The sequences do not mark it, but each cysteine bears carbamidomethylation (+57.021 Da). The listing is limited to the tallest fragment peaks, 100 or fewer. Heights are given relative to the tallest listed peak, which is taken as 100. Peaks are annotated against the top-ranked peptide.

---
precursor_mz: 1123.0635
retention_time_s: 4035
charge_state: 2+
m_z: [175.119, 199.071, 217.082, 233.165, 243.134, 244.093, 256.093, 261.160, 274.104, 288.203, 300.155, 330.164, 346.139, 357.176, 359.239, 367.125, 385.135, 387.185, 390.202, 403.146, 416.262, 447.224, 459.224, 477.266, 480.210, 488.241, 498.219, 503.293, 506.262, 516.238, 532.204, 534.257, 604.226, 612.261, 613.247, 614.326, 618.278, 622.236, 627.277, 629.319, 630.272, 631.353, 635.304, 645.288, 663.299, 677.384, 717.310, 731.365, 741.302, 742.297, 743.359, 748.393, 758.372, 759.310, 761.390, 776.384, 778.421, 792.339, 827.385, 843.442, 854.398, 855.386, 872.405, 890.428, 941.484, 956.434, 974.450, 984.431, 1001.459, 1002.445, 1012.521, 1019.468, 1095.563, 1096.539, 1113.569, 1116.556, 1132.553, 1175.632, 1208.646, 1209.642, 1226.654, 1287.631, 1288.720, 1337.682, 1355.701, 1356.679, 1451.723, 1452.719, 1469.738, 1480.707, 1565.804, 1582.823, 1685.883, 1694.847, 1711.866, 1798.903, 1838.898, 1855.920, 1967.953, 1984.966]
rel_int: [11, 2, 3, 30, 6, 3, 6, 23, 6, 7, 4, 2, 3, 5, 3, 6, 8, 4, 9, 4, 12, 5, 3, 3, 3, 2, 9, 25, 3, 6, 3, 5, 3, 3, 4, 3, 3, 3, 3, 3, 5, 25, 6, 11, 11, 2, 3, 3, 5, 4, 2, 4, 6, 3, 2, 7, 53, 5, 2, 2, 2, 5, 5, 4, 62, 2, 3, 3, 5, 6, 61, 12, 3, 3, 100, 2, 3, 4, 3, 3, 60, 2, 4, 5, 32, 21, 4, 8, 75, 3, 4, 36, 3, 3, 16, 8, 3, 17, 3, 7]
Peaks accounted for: 175.12 = y1, 288.20 = y2, 359.24 = y3, 416.26 = y4, 503.29 = y5, 631.35 = y6, 778.42 = y7, 941.48 = y8, 1012.52 = y9, 1113.57 = y10, 1226.65 = y11, 1355.70 = y12, 1469.74 = y13, 1582.82 = y14, 1711.87 = y15, 1798.90 = y16, 1855.92 = y17, 1984.97 = y18, 261.16 = b2, 390.20 = b3, 447.22 = b4, 534.26 = b5, 663.30 = b6, 776.38 = b7, 890.43 = b8, 1019.47 = b9, 1132.55 = b10, 614.33 = y6-NH3, 761.39 = y7-NH3, 1095.56 = y10-H2O, 1096.54 = y10-NH3, 1208.65 = y11-H2O, 1337.68 = y12-H2O, 1451.72 = y13-H2O, 1452.72 = y13-NH3, 1565.80 = y14-NH3, 1694.85 = y15-NH3, 1838.90 = y17-NH3, 645.29 = b6-H2O, 758.37 = b7-H2O, 1001.46 = b9-H2O, 1002.45 = b9-NH3, 233.17 = a2, 506.26 = a5, 635.30 = a6, 748.39 = a7, 199.07 = SE-H2O internal, 217.08 = SE internal, 243.13 = LE internal, 244.09 = NE internal, 256.09 = EGS-H2O internal, 274.10 = EGS internal, 300.16 = LEG internal, 330.16 = SEL internal, 357.18 = ELN internal, 387.19 = LEGS internal, 403.15 = EGSE internal, 1209.64 = y11-H2O M+1
Putative IDs:
1. FLEGSELNELTAYFQSGALR - almost certain, 99%
Mods: none
Mass error: +2.8 ppm
Backbone bonds with an ion: 18 of 19
Protein: Phycobiliprotein ApcE (apcE, Q55544)
Protein positions: 34-53
Species: Synechocystis sp.
Measured neutral mass: 2244.112 Da
Order not fixed by the main ion series: F1-L2

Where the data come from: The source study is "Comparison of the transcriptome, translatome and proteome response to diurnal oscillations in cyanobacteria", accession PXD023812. Species of origin: Synechocystis sp. PCC 6803 substr. GT-I. Experimental condition: strain: PCC 6803 substrain GT-I; material: cells; medium: BG-11; setting: turbidostat photobioreactor, artificial day-night light regime, 7% CO2. Digestion of the proteins employed trypsin. Data were collected with HCD fragmentation on Q Exactive HF.